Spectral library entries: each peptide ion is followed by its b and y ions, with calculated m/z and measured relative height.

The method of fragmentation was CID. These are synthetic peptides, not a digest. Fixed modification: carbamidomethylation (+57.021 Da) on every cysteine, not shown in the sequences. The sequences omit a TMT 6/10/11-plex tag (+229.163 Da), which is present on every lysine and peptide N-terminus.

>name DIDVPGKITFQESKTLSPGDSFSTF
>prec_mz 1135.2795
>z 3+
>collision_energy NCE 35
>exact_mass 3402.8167
Peak m/z  I(rel)    assignment
345.197   130       b1
458.281   109       b2
573.308   805       b3
592.358   130       b7 2+
648.900   87        b8 2+
672.377   283       b4
699.424   87        b9 2+
758.398   109       y12 2+
760.315   43        y7
769.429   22        b5
772.958   87        b10 2+
826.451   43        b6
836.987   152       b11 2+
857.368   739       y8
866.436   22        y14 2+
901.509   239       b12 2+
930.465   43        y15 2+
944.400   326       y9
945.025   304       b13 2+
1003.999  65        y16 2+
1057.484  65        y10
1111.065  43        y18 2+
1123.654  109       b14 2+
1158.531  22        y11
1174.177  130       b15 2+
1183.709  43        b7
1230.719  587       b16 2+
1274.235  1000      b17 2+
1289.694  22        y19 2+
1296.793  43        b8
1318.205  22        y20 2+
1351.273  22        b19 2+
1366.731  370       y21 2+
1397.840  43        b9
1408.786  152       b20 2+
1416.265  631       y22 2+
1452.302  43        b21 2+
1473.779  65        y23 2+
1515.789  43        y12
1525.836  43        b22 2+
1530.321  130       y24 2+
1544.909  22        b10
1602.821  87        y13
1731.864  43        y14
1802.010  22        b12
1859.922  22        y15
END

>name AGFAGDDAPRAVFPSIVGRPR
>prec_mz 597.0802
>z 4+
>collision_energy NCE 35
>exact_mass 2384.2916
Peak m/z  I(rel)    assignment
272.172   20        y2
292.685   20        y5 2+
349.227   10        y6 2+
428.273   10        y3
441.269   20        y8 2+
485.294   80        y4
505.297   20        b3
508.304   1000      y14 3+
514.804   20        y9 2+
546.646   610       y15 3+
564.338   10        y10 2+
576.334   20        b4
584.363   40        y5
584.988   10        y16 3+
599.856   10        y11 2+
679.357   70        b12 2+
695.704   50        y20 3+
697.447   10        y6
705.383   40        b19 3+
737.734   40        b20 3+
748.383   210       b6
752.891   180       b13 2+
784.479   10        y7
844.933   120       b15 2+
863.410   220       b7
901.475   60        b16 2+
934.447   20        b8
941.008   10        y18 2+
END

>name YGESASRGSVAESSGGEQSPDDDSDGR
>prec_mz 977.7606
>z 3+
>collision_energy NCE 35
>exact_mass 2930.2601
Peak m/z  I(rel)    assignment
393.234   30        b1
434.199   300       y4
450.255   20        b2
490.754   30        b7 2+
519.264   10        b8 2+
546.215   10        y10 2+
549.226   320       y5
562.780   30        b9 2+
579.298   120       b3
612.315   40        b10 2+
647.833   90        b11 2+
664.253   340       y6
666.330   40        b4
667.758   10        y13 2+
712.354   330       b12 2+
737.367   50        b5
755.870   70        b13 2+
779.280   30        y7
799.386   70        b14 2+
819.312   20        y16 2+
824.399   40        b6
827.897   80        b15 2+
856.408   70        b16 2+
876.333   180       y8
920.929   260       b17 2+
963.365   90        y9
980.500   20        b7
984.958   110       b18 2+
1028.474  310       b19 2+
1037.521  20        b8
1077.001  30        b20 2+
1091.424  40        y10
1097.958  30        y22 2+
1124.553  20        b9
1133.476  10        y23 2+
1134.514  570       b21 2+
1176.992  100       y24 2+
1192.028  560       b22 2+
1220.466  20        y11
1223.622  50        b10
1241.513  50        y25 2+
1249.541  640       b23 2+
1270.024  70        y26 2+
1277.488  60        y12
1293.057  20        b24 2+
1294.659  30        b11
1334.509  60        y13
1350.571  1000      b25 2+
1379.082  120       b26 2+
1421.541  40        y14
1423.702  100       b12
1508.573  120       y15
1510.734  30        b13
1597.766  20        b14
1637.616  20        y16
1654.787  10        b15
1708.653  20        y17
1711.808  10        b16
1840.851  40        b17
1951.775  20        y20
1968.910  10        b18
END

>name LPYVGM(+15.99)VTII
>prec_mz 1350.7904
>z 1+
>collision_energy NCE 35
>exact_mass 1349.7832
Peak m/z  I(rel)    assignment
440.307   10        b2
603.370   100       b3
702.439   300       b4
748.427   10        y7
759.460   100       b5
906.496   190       b6
1005.564  350       b7
1008.543  500       y9
1106.612  410       b8
1219.696  1000      b9
END

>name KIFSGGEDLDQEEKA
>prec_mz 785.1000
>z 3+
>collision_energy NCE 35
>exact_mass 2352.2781
Peak m/z  I(rel)    assignment
294.218   20        b1 2+
350.760   20        b2 2+
424.294   60        b3 2+
447.313   110       y2
467.810   50        b4 2+
496.321   30        b5 2+
524.831   40        b6 2+
576.355   180       y3
587.428   30        b1
588.801   30        y8 2+
589.353   140       b7 2+
646.866   670       b8 2+
700.512   20        b2
703.408   230       b9 2+
705.398   140       y4
760.922   1000      b10 2+
824.951   190       b11 2+
833.457   220       y5
847.581   20        b3
889.472   200       b12 2+
934.613   20        b4
948.484   170       y6
953.994   170       b13 2+
991.634   10        b5
1048.656  10        b6
1061.568  170       y7
1176.595  50        y8
1177.698  50        b7
1292.725  40        b8
1362.659  20        y10
1405.809  10        b9
1419.680  10        y11
1506.712  20        y12
1520.836  30        b10
END

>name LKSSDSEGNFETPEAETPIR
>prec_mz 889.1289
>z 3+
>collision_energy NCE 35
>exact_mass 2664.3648
Peak m/z  I(rel)    assignment
343.254   20        b1
350.760   20        b2 2+
385.256   50        y3
394.276   20        b3 2+
437.792   20        b4 2+
456.743   50        y8 2+
486.303   250       y4
495.305   550       b5 2+
507.267   20        y9 2+
538.821   70        b6 2+
603.343   290       b7 2+
615.346   40        y5
631.853   140       b8 2+
686.383   220       y6
688.875   750       b9 2+
700.512   30        b2
762.409   470       b10 2+
787.544   20        b3
815.426   80        y7
826.930   1000      b11 2+
838.892   20        y15 2+
874.576   100       b4
877.454   500       b12 2+
912.479   790       y8
989.603   110       b5
990.502   170       b14 2+
1013.526  380       y9
1026.020  60        b15 2+
1076.635  30        b6
1090.542  230       b16 2+
1141.065  20        b17 2+
1142.569  240       y10
1162.066  60        y19 2+
1205.678  60        b7
1246.134  70        b19 2+
1262.699  30        b8
1289.637  90        y11
1376.742  50        b9
1403.680  20        y12
1460.702  70        y13
1523.811  10        b10
1589.744  10        y14
1652.853  20        b11
1676.776  130       y15
1753.901  30        b12
END

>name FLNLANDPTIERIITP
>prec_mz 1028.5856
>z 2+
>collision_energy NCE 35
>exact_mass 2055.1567
Peak m/z  I(rel)    assignment
377.239   60        b1
490.323   70        b2
599.388   70        y5
604.366   160       b3
717.450   160       b4
728.430   40        y6
788.487   130       b5
807.446   180       b12 2+
841.514   40        y7
863.988   140       b13 2+
902.530   90        b6
920.530   540       b14 2+
942.562   180       y8
971.054   750       b15 2+
1017.557  670       b7
1039.615  1000      y9
1154.642  40        y10
1215.657  20        b9
1268.684  60        y11
1328.741  30        b10
1339.722  100       y12
1452.806  50        y13
1457.784  40        b11
1566.849  50        y14
1679.933  40        y15
END

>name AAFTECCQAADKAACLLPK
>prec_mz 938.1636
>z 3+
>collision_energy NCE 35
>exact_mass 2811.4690
Peak m/z  I(rel)    assignment
301.207   60        b1
372.244   90        b2
376.276   150       y1
473.328   1000      y2
519.313   110       b3
586.413   130       y3
620.361   80        b4
679.933   920       y8 2+
699.497   80        y4
737.447   90        y9 2+
749.403   140       b5
772.965   150       y10 2+
808.484   90        y11 2+
859.527   160       y5
872.513   40        y12 2+
906.445   590       b12 2+
909.434   110       b6
930.564   30        y6
941.963   140       b13 2+
952.529   50        y13 2+
977.482   300       b14 2+
1001.602  120       y7
1032.544  130       y14 2+
1057.497  380       b15 2+
1069.464  90        b7
1097.065  50        y15 2+
1114.039  570       b16 2+
1147.589  140       y16 2+
1170.581  850       b17 2+
1197.523  60        b8
1221.123  120       y17 2+
1256.642  130       y18 2+
1268.560  90        b9
1339.597  60        b10
1358.859  40        y8
1454.624  340       b11
1473.886  30        y9
1544.923  10        y10
END